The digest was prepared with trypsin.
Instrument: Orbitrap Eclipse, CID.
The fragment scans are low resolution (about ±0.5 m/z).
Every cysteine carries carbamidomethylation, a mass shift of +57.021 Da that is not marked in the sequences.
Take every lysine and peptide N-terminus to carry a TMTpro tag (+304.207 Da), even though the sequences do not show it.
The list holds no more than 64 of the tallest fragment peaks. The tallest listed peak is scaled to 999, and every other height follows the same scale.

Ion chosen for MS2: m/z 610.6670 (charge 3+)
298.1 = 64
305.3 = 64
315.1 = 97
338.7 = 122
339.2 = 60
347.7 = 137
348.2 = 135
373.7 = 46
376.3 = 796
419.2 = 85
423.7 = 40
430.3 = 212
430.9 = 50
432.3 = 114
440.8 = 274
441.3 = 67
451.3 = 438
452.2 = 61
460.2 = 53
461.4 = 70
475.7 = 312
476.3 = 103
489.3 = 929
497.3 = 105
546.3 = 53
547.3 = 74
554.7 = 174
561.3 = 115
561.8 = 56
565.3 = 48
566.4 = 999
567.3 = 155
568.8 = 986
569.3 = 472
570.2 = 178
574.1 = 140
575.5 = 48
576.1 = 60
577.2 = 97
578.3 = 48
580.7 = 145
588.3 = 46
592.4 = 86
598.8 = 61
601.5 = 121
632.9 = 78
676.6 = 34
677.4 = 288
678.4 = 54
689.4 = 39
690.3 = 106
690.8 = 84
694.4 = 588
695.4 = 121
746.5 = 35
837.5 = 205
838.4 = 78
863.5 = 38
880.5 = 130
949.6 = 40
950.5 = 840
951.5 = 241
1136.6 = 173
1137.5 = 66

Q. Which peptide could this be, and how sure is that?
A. {"SWVCLWQDK": 0.99}

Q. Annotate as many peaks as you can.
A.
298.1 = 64 [n/a]
305.3 = 64 [n/a]
315.1 = 97 [n/a]
338.7 = 122 [n/a]
339.2 = 60 [n/a]
347.7 = 137 [y3++]
348.2 = 135 [n/a]
373.7 = 46 [n/a]
376.3 = 796 [n/a]
419.2 = 85 [b4++]
423.7 = 40 [n/a]
430.3 = 212 [n/a]
430.9 = 50 [n/a]
432.3 = 114 [n/a]
440.8 = 274 [y4++]
441.3 = 67 [n/a]
451.3 = 438 [y1]
452.2 = 61 [y1 isotope]
460.2 = 53 [n/a]
461.4 = 70 [n/a]
475.7 = 312 [b5++]
476.3 = 103 [n/a]
489.3 = 929 [n/a]
497.3 = 105 [y5++]
546.3 = 53 [n/a]
547.3 = 74 [n/a]
554.7 = 174 [n/a]
561.3 = 115 [n/a]
561.8 = 56 [n/a]
565.3 = 48 [n/a]
566.4 = 999 [y2]
567.3 = 155 [y2 isotope]
568.8 = 986 [b6++]
569.3 = 472 [n/a]
570.2 = 178 [n/a]
574.1 = 140 [n/a]
575.5 = 48 [n/a]
576.1 = 60 [n/a]
577.2 = 97 [y6++]
578.3 = 48 [n/a]
580.7 = 145 [n/a]
588.3 = 46 [n/a]
592.4 = 86 [n/a]
598.8 = 61 [n/a]
601.5 = 121 [n/a]
632.9 = 78 [b7++]
676.6 = 34 [n/a]
677.4 = 288 [b3]
678.4 = 54 [b3 isotope]
689.4 = 39 [n/a]
690.3 = 106 [b8++]
690.8 = 84 [n/a]
694.4 = 588 [y3]
695.4 = 121 [y3 isotope]
746.5 = 35 [n/a]
837.5 = 205 [b4]
838.4 = 78 [b4 isotope]
863.5 = 38 [y4-NH3]
880.5 = 130 [y4]
949.6 = 40 [n/a]
950.5 = 840 [b5]
951.5 = 241 [b5 isotope]
1136.6 = 173 [b6]
1137.5 = 66 [b6 isotope]

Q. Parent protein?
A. Secreted protein (KY5_3471c, A0A291Q9W5), residues 142 to 150.

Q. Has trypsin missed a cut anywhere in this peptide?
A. Missed sites: 0.

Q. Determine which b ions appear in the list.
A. b3, b4, b5, b6, b7 and b8.

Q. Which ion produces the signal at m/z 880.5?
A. The ion at m/z 880.5 is y4, corresponding to the last 4 residues (WQDK), charge 1+.